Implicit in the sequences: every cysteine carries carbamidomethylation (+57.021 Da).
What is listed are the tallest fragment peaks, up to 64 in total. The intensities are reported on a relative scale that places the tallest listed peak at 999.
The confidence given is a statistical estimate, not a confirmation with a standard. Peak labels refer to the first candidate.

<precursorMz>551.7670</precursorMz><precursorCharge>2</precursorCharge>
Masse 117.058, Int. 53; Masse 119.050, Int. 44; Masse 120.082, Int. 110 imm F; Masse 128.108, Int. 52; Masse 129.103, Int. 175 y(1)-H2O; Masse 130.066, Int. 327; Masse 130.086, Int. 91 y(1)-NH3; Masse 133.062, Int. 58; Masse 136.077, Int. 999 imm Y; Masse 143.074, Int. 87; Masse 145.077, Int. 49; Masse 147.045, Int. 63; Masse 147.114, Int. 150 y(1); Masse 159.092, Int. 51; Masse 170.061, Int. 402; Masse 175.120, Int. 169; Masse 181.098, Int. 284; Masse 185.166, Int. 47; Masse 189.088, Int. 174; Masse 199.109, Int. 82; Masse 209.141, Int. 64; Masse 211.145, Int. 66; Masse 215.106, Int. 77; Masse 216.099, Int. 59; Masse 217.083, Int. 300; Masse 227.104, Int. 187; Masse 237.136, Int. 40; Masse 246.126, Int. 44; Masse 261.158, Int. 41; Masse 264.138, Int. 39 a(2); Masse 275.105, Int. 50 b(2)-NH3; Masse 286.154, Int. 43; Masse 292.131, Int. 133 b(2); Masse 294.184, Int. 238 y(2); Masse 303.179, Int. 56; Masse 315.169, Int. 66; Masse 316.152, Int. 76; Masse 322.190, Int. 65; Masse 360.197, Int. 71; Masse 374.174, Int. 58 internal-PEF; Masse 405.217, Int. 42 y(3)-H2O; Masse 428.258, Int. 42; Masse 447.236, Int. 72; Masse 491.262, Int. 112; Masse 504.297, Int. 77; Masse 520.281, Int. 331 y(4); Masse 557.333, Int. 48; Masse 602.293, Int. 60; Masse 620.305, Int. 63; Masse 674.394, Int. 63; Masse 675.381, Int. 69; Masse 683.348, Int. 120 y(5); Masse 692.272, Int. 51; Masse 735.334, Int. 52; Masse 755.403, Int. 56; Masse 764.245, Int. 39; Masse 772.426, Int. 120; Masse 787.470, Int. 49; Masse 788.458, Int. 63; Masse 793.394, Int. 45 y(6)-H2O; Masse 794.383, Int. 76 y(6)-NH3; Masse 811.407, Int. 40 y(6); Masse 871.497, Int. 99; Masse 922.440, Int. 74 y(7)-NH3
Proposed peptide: YQQYPEFK
Est. probability: 0.99
Mods: none | Elemental formula: C53H71N11O15 | Theoretical neutral mass: 1101.5131 Da | Precursor mass error: +5.7 ppm | Bond coverage: 5 of 7 | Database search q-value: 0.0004 | Measured neutral mass: 1101.519 Da

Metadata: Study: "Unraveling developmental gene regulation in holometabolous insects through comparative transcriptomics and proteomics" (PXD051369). Sample origin: Bombyx mori. Experimental condition: material: whole animal; time: egg, freshly laid (white); stage: egg. Protease: trypsin. For these measurements the instrument was Orbitrap Exploris 480 and fragmentation was done by HCD.